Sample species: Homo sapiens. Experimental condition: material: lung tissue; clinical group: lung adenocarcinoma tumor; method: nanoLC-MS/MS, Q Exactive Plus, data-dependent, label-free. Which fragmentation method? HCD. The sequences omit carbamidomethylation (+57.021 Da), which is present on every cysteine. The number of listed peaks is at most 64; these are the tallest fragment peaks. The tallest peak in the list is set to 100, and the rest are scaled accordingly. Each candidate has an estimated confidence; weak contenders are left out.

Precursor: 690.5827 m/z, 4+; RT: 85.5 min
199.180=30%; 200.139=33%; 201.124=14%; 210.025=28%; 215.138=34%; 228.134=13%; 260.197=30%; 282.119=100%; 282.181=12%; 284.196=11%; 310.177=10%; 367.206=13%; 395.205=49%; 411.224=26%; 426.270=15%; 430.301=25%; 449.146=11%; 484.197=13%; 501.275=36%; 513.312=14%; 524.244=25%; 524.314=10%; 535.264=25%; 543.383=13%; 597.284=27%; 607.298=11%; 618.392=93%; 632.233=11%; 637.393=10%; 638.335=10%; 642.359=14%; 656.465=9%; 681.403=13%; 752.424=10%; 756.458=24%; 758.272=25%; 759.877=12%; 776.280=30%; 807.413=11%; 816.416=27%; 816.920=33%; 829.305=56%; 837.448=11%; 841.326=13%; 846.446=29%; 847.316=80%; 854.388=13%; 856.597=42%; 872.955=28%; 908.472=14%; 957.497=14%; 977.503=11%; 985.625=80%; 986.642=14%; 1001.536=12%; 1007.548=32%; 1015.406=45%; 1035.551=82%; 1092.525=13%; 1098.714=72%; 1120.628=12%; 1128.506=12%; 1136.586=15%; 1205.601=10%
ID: SDYHEGSAPALIMNHTPWDILTYK
ID confidence: 99%
Mods: none
Formula: C125H183N31O38S
Ions assigned: 310.177: y2, 411.224: y3, 524.314: y4, 637.393: y5, 752.424: y6, 1035.551: y8, 1136.586: y9, 759.877: y12(2+), 816.416: y13(2+), 872.955: y14(2+), 908.472: y15(2+), 638.335: y16(3+), 632.233: b5, 776.280: b7, 847.316: b8, 1015.406: b10, 1128.506: b11, 807.413: y13-H2O(2+), 758.272: b7-H2O, 829.305: b8-H2O, 854.388: b16-NH3(2+), 282.181: PAL internal, 484.197: MNHT internal, 816.920: y13(2+) M+1
Probably mixed in: SGHLETVILGLLK (2+), giving 260.197: y2, 282.119: b3, 395.205: b4, 430.301: y4, 524.244: b5, 543.383: y5, 837.448: b8, 985.625: y9, 1007.548: b10, 1098.714: y10, 1120.628: b11